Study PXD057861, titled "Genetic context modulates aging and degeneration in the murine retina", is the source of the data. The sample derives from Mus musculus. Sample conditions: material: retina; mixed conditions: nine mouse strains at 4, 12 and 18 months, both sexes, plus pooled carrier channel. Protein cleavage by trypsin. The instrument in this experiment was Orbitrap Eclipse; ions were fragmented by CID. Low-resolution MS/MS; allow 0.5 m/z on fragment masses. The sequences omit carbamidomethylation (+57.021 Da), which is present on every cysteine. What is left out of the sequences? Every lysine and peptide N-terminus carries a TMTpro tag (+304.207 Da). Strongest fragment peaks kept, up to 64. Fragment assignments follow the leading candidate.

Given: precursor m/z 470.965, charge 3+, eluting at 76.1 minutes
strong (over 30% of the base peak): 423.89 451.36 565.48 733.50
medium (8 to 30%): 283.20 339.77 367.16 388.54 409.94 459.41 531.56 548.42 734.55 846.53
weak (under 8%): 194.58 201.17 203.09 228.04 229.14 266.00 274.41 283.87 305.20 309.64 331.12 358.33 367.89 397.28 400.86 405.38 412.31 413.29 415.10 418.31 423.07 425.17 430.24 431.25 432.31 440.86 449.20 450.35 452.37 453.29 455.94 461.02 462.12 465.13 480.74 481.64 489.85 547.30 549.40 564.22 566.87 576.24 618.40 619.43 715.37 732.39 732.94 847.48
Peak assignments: 565.48 y2; 423.89 b5 2+; 733.50 b4; 451.36 y1; 283.20 y2 2+; 734.55 b4 isotope; 846.53 b5; 531.56 b2; 548.42 y2-NH3; 388.54 y4-H2O 2+; 339.77 y3 2+; 367.16 b4 2+; 358.33 b4-H2O 2+; 618.40 b3; 847.48 b5 isotope; 452.37 y1 isotope; 418.31 b1; 397.28 y4 2+; 440.86 y5 2+; 549.40 y2-NH3 isotope
Interpretation: LISDINK (prob. 0.95); LLSDINK (prob. 0.05)
Leucine and isoleucine cannot be told apart here.
Chemical formula: C51[13C]14H113N11[15N]4O18
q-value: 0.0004
Measured neutral mass: 1409.873 Da